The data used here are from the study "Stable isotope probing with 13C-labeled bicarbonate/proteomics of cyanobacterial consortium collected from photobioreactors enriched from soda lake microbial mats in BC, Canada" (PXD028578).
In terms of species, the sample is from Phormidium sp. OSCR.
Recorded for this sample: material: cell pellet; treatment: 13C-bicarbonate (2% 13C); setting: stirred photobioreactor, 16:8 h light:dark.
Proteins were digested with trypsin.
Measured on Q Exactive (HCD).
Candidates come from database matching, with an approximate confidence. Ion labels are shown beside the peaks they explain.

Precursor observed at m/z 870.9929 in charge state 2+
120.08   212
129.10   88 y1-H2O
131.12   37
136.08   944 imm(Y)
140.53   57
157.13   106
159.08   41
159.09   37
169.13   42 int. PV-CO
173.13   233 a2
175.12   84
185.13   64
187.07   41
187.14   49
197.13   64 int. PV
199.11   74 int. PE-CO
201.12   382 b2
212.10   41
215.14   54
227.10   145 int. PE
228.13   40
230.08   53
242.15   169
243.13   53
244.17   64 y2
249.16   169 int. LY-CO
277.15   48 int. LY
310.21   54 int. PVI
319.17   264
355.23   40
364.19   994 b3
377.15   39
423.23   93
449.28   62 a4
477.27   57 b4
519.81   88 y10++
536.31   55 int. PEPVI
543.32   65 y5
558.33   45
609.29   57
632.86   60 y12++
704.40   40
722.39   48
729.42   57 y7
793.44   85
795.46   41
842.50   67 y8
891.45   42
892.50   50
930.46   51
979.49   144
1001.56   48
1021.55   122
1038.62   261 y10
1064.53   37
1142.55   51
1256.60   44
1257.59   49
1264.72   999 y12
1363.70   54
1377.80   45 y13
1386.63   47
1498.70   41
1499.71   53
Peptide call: SLYIPEPVISVAVEPK (confidence 0.99)
PTMs: none; Formula: C82H133N17O24; Monoisotopic mass: 1739.9709 Da; Error: +0.2 ppm; Backbone bonds with an ion: 8 of 15; Observed mass: 1739.971 Da; Stretches of unproven order: S1-L2, P5-E6, P7-V8, S10-V11, A12-E14, P15-K16